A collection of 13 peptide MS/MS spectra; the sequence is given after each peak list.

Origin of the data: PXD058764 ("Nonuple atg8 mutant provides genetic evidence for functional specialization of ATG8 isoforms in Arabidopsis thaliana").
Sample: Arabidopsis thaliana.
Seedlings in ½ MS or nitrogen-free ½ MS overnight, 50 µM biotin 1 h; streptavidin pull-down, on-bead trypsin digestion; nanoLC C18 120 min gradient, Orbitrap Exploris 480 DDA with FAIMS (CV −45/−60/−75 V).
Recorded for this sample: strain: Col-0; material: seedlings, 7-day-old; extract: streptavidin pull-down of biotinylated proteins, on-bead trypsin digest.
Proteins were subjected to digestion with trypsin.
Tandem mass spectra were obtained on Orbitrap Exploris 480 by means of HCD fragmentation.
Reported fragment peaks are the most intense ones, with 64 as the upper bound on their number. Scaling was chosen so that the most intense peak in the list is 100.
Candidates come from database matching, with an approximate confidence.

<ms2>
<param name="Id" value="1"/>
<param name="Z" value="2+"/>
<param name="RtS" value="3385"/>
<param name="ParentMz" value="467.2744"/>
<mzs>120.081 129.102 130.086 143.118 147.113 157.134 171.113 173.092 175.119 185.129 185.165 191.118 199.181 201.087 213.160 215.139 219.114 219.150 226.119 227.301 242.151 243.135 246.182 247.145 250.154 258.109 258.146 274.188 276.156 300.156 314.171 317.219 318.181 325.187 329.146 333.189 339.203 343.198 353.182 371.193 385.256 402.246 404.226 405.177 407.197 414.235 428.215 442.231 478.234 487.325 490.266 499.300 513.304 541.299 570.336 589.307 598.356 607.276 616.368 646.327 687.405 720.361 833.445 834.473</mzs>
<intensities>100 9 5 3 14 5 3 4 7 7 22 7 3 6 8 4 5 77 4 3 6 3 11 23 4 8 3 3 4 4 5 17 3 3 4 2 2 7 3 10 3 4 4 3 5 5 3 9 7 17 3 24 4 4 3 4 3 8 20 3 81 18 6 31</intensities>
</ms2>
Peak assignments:
  147.113 y1 +K
  246.182 y2 +V
  317.219 y3 +A
  487.325 y5 +GI
  616.368 y6 +E
  687.405 y7 +A
  834.473 y8 +F
  247.145 b2 +VF
  318.181 b3 +A
  129.102 y1-H2O
  130.086 y1-NH3
  598.356 y6-H2O
  219.150 a2
  143.118 GI-CO internal
  157.134 IA-CO internal
  171.113 GI internal
  173.092 AE-CO internal
  185.129 IA internal
  191.118 FA-CO internal
  201.087 AE internal
  219.114 FA internal
  242.151 GIA internal
  258.109 AEG internal
  300.156 EGI internal
  371.193 AEGI internal
  405.177 FAEG internal
  120.081 immonium F
Best candidate: VFAEGIAVK (very high)
Modifications: none | Theoretical neutral mass: 932.5331 Da | Share of listed intensity explained: 70%

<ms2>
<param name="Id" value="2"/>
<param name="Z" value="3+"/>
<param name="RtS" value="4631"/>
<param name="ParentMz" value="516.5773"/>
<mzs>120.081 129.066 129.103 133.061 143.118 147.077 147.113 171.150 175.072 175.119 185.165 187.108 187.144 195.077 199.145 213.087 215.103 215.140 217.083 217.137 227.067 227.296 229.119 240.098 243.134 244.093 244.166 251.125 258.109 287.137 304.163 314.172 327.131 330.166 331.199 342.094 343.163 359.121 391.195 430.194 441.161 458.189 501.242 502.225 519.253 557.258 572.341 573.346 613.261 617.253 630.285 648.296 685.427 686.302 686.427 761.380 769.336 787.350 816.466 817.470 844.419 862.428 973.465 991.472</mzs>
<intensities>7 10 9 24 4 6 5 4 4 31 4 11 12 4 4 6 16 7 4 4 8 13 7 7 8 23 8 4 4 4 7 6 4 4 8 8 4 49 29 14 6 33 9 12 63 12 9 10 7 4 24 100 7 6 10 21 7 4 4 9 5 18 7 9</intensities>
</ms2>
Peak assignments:
  175.119 y1 +R
  304.163 y2 +E
  391.195 y3 +S
  519.253 y4 +Q
  648.296 y5 +E
  761.380 y6 +L
  862.428 y7 +T
  991.472 y8 +E
  244.093 b2 +DQ
  359.121 b3 +D
  458.189 b4 +V
  557.258 b5 +V
  686.302 b6 +E
  787.350 b7 +T
  287.137 y2-NH3
  501.242 y4-H2O
  502.225 y4-NH3
  251.125 y4-H2O++
  630.285 y5-H2O
  844.419 y7-H2O
  973.465 y8-H2O
  227.067 b2-NH3
  342.094 b3-NH3
  441.161 b4-NH3
  769.336 b7-H2O
  430.194 a4
  171.150 VV-CO internal
  187.108 DV-CO internal
  187.144 TL-CO internal
  199.145 VV internal
  215.103 DV internal
  215.140 TL internal
  217.083 SE internal
  229.119 VE internal
  240.098 EQ-H2O internal
  243.134 LE internal
  258.109 EQ internal
  314.172 DVV internal
  330.166 VET internal
  343.163 QDV internal
Best candidate: DQDVVETLEQSER (very high)
Modifications: none | Theoretical neutral mass: 1546.7111 Da | Share of listed intensity explained: 77%

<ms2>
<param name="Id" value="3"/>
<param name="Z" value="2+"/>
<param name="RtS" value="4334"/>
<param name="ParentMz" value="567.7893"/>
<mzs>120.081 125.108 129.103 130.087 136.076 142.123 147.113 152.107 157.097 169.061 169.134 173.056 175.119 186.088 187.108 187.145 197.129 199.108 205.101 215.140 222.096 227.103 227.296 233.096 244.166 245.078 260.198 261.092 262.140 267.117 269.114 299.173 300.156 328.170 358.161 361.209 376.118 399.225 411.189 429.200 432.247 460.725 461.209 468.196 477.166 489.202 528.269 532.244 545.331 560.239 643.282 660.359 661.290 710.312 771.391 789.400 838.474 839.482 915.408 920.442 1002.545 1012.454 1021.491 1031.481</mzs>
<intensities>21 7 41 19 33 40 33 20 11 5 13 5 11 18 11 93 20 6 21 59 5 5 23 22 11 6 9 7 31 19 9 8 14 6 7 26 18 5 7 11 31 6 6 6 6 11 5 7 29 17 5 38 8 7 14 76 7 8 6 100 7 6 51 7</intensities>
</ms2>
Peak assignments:
  147.113 y1 +K
  262.140 y2 +D
  361.209 y3 +V
  432.247 y4 +A
  545.331 y5 +L
  660.359 y6 +D
  789.400 y7 +E
  920.442 y8 +M
  460.725 y8++
  1021.491 y9 +T
  215.140 b2 +LT
  129.103 y1-H2O
  130.087 y1-NH3
  771.391 y7-H2O
  197.129 b2-H2O
  328.170 b3-H2O
  187.145 a2
  205.101 TM-CO internal
  233.096 TM internal
  245.078 ED internal
  261.092 ME internal
  300.156 DLA internal
  358.161 EDL internal
  376.118 MED internal
  399.225 DLAV internal
  429.200 EDLA internal
  477.166 TMED internal
  489.202 MEDL internal
Best candidate: LTMEDLAVDK (very high)
Modifications: none | Theoretical neutral mass: 1133.5638 Da | Share of listed intensity explained: 67%

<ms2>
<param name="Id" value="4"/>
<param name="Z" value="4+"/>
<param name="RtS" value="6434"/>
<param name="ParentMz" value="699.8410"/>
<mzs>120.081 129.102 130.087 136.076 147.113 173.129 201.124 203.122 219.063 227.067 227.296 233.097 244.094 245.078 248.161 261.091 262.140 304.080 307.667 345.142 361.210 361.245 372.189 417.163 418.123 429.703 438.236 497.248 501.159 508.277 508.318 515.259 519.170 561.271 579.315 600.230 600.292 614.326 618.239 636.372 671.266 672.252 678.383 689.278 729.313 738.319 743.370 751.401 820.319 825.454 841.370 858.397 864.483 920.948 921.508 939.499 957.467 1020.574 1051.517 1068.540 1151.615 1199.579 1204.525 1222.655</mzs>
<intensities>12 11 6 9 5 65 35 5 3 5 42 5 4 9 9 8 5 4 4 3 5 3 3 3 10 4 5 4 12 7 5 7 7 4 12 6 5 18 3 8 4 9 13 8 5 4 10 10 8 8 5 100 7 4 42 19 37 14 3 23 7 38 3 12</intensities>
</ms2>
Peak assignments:
  147.113 y1 +K
  248.161 y2 +T
  361.245 y3 +I
  508.318 y4 +F
  636.372 y5 +Q
  751.401 y6 +D
  864.483 y7 +L
  921.508 y8 +G
  1020.574 y9 +V
  1151.615 y10 +M
  1222.655 y11 +A
  515.259 b4
  614.326 b5 +V
  307.667 b5++
  743.370 b6 +E
  372.189 b6++
  858.397 b7 +D
  429.703 b7++
  957.467 b8 +V
  738.319 b13++
  129.102 y1-H2O
  130.087 y1-NH3
  497.248 b4-H2O
  841.370 b7-NH3
  729.313 b13-H2O++
  173.129 TV-CO internal
  201.124 TV internal
  227.067 ED-H2O internal
  244.094 DQ internal
  245.078 ED internal
  304.080 PC(+45.99)G internal
  418.123 PC(+45.99)GN internal
  519.170 PC(+45.99)GNT internal
  618.239 PC(+45.99)GNTV internal
  120.081 immonium F
Best candidate: RQETVEDVPC(+45.99)GNTVAMVGLDQFITK (very high)
Modifications: methylthio (MMTS) blocking on C10 | Theoretical neutral mass: 2795.3292 Da | Share of listed intensity explained: 64% | Taxon: Arabidopsis thaliana

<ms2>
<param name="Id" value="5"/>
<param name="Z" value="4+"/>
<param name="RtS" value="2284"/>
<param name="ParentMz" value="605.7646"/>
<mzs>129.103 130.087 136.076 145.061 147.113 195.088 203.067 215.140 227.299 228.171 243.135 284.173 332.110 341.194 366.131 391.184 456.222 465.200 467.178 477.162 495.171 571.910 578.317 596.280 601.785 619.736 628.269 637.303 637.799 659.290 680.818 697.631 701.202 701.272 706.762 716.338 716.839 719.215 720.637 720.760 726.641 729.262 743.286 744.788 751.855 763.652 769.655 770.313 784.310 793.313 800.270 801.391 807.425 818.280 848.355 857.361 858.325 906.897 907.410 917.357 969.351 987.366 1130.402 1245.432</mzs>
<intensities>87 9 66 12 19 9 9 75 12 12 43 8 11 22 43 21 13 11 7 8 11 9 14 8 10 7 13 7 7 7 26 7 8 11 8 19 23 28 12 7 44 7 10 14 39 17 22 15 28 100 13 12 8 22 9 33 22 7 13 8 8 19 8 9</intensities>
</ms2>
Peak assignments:
  147.113 y1 +K
  284.173 y2 +H
  341.194 y3 +G
  456.222 y4 +D
  628.269 y6 +GD
  858.325 y8 +DD
  987.366 y9 +E
  619.736 y12++ +GGH
  701.272 y13++ +Y
  744.788 y14++ +S
  793.313 y15++ +P
  857.361 y16++ +K
  571.910 y16+++
  906.897 y17++ +V
  659.290 y18+++ +Y
  697.631 y19+++ +D
  726.641 y20+++ +S
  769.655 y21+++ +E
  243.135 b2 +IE
  129.103 y1-H2O
  130.087 y1-NH3
  969.351 y9-H2O
  784.310 y15-H2O++
  848.355 y16-H2O++
  215.140 a2
  195.088 GH internal
  203.067 SD internal
  228.171 VK internal
  332.110 ESD internal
  366.131 SDY internal
  465.200 SDYV internal
  495.171 ESDY internal
  136.076 immonium Y
Best candidate: IESDYVKPSYGGHEDDGDDGHK (very high)
Modifications: none | Theoretical neutral mass: 2419.0200 Da | Share of listed intensity explained: 66%

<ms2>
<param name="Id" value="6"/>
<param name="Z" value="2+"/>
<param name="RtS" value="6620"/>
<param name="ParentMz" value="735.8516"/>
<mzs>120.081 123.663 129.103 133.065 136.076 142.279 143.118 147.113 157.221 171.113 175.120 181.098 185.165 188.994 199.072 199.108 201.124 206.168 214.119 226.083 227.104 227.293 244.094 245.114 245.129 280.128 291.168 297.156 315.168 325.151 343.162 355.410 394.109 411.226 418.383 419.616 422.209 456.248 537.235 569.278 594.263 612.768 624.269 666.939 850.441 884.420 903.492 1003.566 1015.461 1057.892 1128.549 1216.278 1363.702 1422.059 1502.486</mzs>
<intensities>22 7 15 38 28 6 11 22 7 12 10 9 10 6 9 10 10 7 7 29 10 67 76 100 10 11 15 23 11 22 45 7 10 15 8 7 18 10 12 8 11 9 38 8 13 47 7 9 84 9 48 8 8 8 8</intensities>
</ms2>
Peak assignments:
  147.113 y1 +K
  291.168 y3 +SG
  422.209 y4 +M
  537.235 y5 +D
  624.269 y6 +S
  884.420 y8 +FL
  1015.461 y9 +M
  1128.549 y10 +I
  244.094 b2 +EN
  343.162 b3 +V
  456.248 b4 +I
  129.103 y1-H2O
  226.083 b2-H2O
  325.151 b3-H2O
  569.278 b5-H2O
  315.168 a3
  201.124 LS internal
  214.119 NV internal
  120.081 immonium F
Best candidate: ENVIMFLSDMSGK (very high)
Modifications: none | Theoretical neutral mass: 1469.6894 Da | Share of listed intensity explained: 50%

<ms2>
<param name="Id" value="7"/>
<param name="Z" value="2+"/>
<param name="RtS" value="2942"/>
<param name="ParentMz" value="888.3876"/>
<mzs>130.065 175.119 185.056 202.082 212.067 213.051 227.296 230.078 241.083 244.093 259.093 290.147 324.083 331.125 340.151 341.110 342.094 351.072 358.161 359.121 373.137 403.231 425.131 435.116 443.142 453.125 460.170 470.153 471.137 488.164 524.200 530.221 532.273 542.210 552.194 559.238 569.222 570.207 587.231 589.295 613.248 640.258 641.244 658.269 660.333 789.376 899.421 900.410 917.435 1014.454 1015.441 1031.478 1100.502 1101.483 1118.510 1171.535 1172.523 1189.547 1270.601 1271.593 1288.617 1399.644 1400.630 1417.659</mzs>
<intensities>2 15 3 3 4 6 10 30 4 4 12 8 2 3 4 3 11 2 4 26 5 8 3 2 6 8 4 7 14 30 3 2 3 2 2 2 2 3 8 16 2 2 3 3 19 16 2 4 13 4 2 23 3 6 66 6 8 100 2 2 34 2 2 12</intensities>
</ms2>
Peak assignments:
  175.119 y1 +R
  290.147 y2 +D
  403.231 y3 +I
  532.273 y4 +E
  589.295 y5 +G
  660.333 y6 +A
  789.376 y7 +E
  917.435 y8 +Q
  1031.478 y9 +N
  1118.510 y10 +S
  1189.547 y11 +A
  1288.617 y12 +V
  1417.659 y13 +E
  230.078 b2 +DN
  359.121 b3 +E
  488.164 b4 +E
  587.231 b5 +V
  658.269 b6 +A
  899.421 y8-H2O
  900.410 y8-NH3
  1014.454 y9-NH3
  1100.502 y10-H2O
  1101.483 y10-NH3
  1171.535 y11-H2O
  1172.523 y11-NH3
  1270.601 y12-H2O
  1271.593 y12-NH3
  1399.644 y13-H2O
  1400.630 y13-NH3
  212.067 b2-H2O
  213.051 b2-NH3
  341.110 b3-H2O
  342.094 b3-NH3
  470.153 b4-H2O
  471.137 b4-NH3
  569.222 b5-H2O
  570.207 b5-NH3
  640.258 b6-H2O
  641.244 b6-NH3
  202.082 a2
  331.125 a3
  460.170 a4
  559.238 a5
  241.083 EE-H2O internal
  244.093 NE internal
  259.093 EE internal
  340.151 EEV-H2O internal
  358.161 EEV internal
  373.137 NEE internal
Best candidate: DNEEVASNQEAGEIDR (very high)
Modifications: none | Theoretical neutral mass: 1774.7606 Da | Share of listed intensity explained: 92% | Taxon: Arabidopsis thaliana

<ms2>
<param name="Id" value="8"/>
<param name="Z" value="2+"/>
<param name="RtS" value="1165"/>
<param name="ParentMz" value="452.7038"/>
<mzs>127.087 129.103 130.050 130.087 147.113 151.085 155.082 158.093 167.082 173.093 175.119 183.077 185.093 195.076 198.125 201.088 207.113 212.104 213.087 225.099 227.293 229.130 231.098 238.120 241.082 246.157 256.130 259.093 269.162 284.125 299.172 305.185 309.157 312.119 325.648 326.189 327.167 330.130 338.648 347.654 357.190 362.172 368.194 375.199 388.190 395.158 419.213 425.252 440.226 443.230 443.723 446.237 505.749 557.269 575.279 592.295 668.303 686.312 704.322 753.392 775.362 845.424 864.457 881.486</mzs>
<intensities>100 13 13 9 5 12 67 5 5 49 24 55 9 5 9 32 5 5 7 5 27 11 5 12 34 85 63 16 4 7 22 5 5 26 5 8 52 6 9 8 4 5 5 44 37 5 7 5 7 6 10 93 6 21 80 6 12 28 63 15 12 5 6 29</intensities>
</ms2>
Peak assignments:
  175.119 y1 +R
  246.157 y2 +A
  375.199 y3 +E
  446.237 y4 +A
  575.279 y5 +E
  704.322 y6 +E
  775.362 y7 +A
  201.088 b2 +EA
  330.130 b3 +E
  158.093 y1-NH3
  229.130 y2-NH3
  357.190 y3-H2O
  557.269 y5-H2O
  686.312 y6-H2O
  183.077 b2-H2O
  312.119 b3-H2O
  173.093 a2
  231.098 EE-CO internal
  241.082 EE-H2O internal
  259.093 EE internal
Best candidate: EAEEAEAR (very high)
Modifications: none | Theoretical neutral mass: 903.3934 Da | Share of listed intensity explained: 51%

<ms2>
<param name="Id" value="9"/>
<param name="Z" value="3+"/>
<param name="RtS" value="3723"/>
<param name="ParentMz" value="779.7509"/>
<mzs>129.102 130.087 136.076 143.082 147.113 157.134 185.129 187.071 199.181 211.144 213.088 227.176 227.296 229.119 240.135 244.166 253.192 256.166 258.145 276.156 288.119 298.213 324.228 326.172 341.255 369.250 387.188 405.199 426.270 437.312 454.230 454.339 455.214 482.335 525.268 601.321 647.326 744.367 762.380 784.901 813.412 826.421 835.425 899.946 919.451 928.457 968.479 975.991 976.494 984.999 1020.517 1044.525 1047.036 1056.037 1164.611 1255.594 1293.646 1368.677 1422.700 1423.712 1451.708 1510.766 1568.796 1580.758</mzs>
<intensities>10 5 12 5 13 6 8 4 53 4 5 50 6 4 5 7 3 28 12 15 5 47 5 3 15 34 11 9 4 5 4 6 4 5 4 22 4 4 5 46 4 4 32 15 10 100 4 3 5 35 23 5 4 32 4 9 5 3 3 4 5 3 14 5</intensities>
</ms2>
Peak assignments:
  147.113 y1 +K
  276.156 y2 +E
  405.199 y3 +E
  601.321 y5 +PV
  1044.525 y10
  1568.796 y15
  784.901 y15++
  835.425 y16++ +T
  899.946 y17++ +E
  928.457 y18++ +G
  984.999 y19++ +L
  1020.517 y20++ +A
  1056.037 y21++ +A
  227.176 b2 +LL
  298.213 b3 +A
  369.250 b4 +A
  482.335 b5 +L
  129.102 y1-H2O
  130.087 y1-NH3
  258.145 y2-H2O
  387.188 y3-H2O
  826.421 y16-H2O++
  919.451 y18-H2O++
  975.991 y19-H2O++
  976.494 y19-NH3++
  1047.036 y21-H2O++
  199.181 a2
  341.255 a4
  454.339 a5
  143.082 AA internal
  157.134 LA-CO internal
  185.129 LA internal
  187.071 GE internal
  229.119 VE internal
  240.135 PAA internal
  256.166 LAA internal
  288.119 GET internal
  326.172 PVE internal
  455.214 PVEE internal
Best candidate: LLAALGETPAAERPASSTPVEEK (very high)
Modifications: none | Theoretical neutral mass: 2336.2224 Da | Share of listed intensity explained: 85%

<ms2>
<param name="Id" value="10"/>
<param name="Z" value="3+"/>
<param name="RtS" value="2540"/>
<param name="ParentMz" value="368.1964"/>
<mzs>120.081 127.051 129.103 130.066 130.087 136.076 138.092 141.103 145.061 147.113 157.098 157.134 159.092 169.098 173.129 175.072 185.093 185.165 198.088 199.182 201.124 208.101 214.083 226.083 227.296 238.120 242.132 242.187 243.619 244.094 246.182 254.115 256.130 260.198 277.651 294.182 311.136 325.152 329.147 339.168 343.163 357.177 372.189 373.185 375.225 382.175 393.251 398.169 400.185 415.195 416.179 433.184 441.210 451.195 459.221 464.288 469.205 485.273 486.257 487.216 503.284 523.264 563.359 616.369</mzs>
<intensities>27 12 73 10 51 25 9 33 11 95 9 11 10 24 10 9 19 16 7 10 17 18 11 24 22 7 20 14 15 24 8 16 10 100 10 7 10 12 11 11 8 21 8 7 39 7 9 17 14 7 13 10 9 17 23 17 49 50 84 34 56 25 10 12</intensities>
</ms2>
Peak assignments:
  147.113 y1 +K
  260.198 y2 +L
  375.225 y3 +D
  503.284 y4 +Q
  616.369 y5 +I
  169.098 b2 +AP
  256.130 b3 +S
  343.163 b4 +S
  400.185 b5 +G
  487.216 b6 +S
  129.103 y1-H2O
  130.087 y1-NH3
  242.187 y2-H2O
  485.273 y4-H2O
  486.257 y4-NH3
  238.120 b3-H2O
  325.152 b4-H2O
  382.175 b5-H2O
  469.205 b6-H2O
  141.103 a2
  372.189 a5
  459.221 a6
  127.051 SG-H2O internal
  145.061 SG internal
  157.098 PS-CO internal
  173.129 SI-CO internal
  175.072 SS internal
  185.093 PS internal
  201.124 SI internal
  244.094 QD internal
  329.147 PSSG internal
  357.177 IQD internal
  416.179 PSSGS internal
Best candidate: APSSGSIQDLK (very high)
Modifications: none | Theoretical neutral mass: 1101.5666 Da | Share of listed intensity explained: 69%

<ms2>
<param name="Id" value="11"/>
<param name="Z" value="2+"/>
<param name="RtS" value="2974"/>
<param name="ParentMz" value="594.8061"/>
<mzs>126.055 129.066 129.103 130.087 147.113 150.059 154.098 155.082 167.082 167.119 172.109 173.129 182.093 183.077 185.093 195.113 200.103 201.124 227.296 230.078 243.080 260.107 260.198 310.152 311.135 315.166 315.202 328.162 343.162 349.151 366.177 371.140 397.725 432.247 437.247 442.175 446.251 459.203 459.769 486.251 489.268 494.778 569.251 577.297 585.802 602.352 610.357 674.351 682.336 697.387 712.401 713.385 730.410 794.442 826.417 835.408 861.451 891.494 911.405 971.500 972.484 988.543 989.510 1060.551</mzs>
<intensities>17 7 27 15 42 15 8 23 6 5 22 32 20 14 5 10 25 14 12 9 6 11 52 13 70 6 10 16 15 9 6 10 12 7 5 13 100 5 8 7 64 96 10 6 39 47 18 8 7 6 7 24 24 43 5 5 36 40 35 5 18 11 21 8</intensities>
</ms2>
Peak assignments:
  147.113 y1 +K
  260.198 y2 +I
  432.247 y4 +GD
  489.268 y5 +G
  602.352 y6 +I
  730.410 y7 +Q
  861.451 y8 +M
  989.510 y9 +Q
  1060.551 y10 +A
  200.103 b2 +QA
  328.162 b3 +Q
  459.203 b4 +M
  129.103 y1-H2O
  130.087 y1-NH3
  712.401 y7-H2O
  713.385 y7-NH3
  971.500 y9-H2O
  972.484 y9-NH3
  486.251 y9-H2O++
  182.093 b2-H2O
  183.077 b2-NH3
  310.152 b3-H2O
  311.135 b3-NH3
  442.175 b4-NH3
  569.251 b5-H2O
  682.336 b6-H2O
  911.405 b9-H2O
  172.109 a2
  585.802 parent-H2O++
  230.078 GGD internal
  260.107 QM internal
  343.162 IGGD internal
Best candidate: QAQMQIGGDIK (very high)
Modifications: none | Theoretical neutral mass: 1187.5969 Da | Share of listed intensity explained: 56%

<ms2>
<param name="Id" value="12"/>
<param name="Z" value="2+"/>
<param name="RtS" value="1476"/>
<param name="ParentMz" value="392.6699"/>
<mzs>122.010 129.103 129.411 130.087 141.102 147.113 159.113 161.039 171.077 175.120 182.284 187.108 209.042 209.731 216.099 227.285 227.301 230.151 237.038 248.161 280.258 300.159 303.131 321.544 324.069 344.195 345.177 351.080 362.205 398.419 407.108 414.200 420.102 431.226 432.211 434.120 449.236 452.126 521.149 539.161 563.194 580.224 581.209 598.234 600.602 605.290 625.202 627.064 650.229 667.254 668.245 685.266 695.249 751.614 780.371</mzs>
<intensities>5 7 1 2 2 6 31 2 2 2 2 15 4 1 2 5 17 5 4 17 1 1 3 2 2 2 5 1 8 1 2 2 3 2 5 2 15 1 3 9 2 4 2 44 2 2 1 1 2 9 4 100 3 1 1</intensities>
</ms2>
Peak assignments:
  147.113 y1 +K
  248.161 y2 +T
  362.205 y3 +N
  449.236 y4 +S
  598.234 y5 +C(+45.99)
  685.266 y6 +S
  187.108 b2 +VS
  129.103 y1-H2O
  130.087 y1-NH3
  230.151 y2-H2O
  344.195 y3-H2O
  345.177 y3-NH3
  431.226 y4-H2O
  432.211 y4-NH3
  580.224 y5-H2O
  581.209 y5-NH3
  667.254 y6-H2O
  668.245 y6-NH3
  159.113 a2
  209.042 SC(+45.99)-CO internal
  216.099 NT internal
  237.038 SC(+45.99) internal
  303.131 SNT internal
  324.069 SC(+45.99)S internal
  351.080 C(+45.99)SN internal
  452.126 C(+45.99)SNT internal
Best candidate: VSC(+45.99)SNTK (very high)
Modifications: methylthio (MMTS) blocking on C3 | Theoretical neutral mass: 783.3255 Da | Share of listed intensity explained: 79%

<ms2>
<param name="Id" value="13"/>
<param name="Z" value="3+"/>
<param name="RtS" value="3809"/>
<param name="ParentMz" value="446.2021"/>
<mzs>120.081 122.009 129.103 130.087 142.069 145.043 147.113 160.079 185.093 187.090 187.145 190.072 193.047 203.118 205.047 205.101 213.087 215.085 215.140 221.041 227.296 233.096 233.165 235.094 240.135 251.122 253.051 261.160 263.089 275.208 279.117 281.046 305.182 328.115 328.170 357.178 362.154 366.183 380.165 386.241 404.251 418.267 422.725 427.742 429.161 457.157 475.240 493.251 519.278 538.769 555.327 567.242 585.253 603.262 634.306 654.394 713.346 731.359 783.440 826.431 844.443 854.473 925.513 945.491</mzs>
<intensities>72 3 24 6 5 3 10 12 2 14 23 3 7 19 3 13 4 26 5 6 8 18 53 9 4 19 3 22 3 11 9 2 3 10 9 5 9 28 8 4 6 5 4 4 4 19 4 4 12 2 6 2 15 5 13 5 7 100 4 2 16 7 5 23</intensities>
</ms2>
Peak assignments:
  147.113 y1 +K
  305.182 y3 +GT
  418.267 y4 +L
  555.327 y5 +H
  654.394 y6 +V
  783.440 y7 +E
  854.473 y8 +A
  427.742 y8++
  925.513 y9 +A
  263.089 b2 +MM
  129.103 y1-H2O
  130.087 y1-NH3
  235.094 a2
Best candidate: MMC(+45.99)AAEVHLGTK (high)
Modifications: methylthio (MMTS) blocking on C3 | Theoretical neutral mass: 1335.5808 Da | Share of listed intensity explained: 12%